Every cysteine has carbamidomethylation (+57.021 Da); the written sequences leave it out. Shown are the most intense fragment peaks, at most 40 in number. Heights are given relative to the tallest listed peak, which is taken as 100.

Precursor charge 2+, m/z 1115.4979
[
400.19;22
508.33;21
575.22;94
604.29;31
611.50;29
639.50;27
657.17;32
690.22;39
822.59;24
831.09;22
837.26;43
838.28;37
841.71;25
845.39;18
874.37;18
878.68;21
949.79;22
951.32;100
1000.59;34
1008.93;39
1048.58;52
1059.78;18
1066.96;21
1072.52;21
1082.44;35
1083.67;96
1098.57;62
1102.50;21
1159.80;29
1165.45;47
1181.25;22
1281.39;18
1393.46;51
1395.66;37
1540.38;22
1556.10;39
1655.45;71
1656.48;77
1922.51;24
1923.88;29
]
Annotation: 575.22 is y5, 690.22 is y6, 837.26 is y7, 1181.25 is b10, 1393.46 is b12, 1655.45 is b14, 657.17 is b6-H2O, 1656.48 is b14 iso1
Sequence: SPVEM(+15.99)DEDFDVIFDPYAPK, probability 0.90
Modified residues: oxidation on M5 | Precursor error: -0.5 ppm | Cleavages seen: 4 of 18 | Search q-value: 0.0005 | Protein match: Supervillin (SVIL, O95425) | Residues: 1322-1340 | Neutral mass: 2228.981 Da | Residues the ladder does not order: S1-D10, V11-I12, P15-K19

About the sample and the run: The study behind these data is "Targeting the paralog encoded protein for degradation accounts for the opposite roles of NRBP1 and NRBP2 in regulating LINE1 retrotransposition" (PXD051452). Origin (species): Homo sapiens. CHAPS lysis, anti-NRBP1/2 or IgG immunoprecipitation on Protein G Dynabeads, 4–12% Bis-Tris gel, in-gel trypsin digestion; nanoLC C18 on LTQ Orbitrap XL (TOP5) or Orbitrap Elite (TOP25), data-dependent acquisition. Sample details: strain: MCF-7; material: cells; extract: immunoprecipitate, in-gel trypsin digest. The protease here was trypsin. The fragment scans are low resolution (about ±0.5 m/z).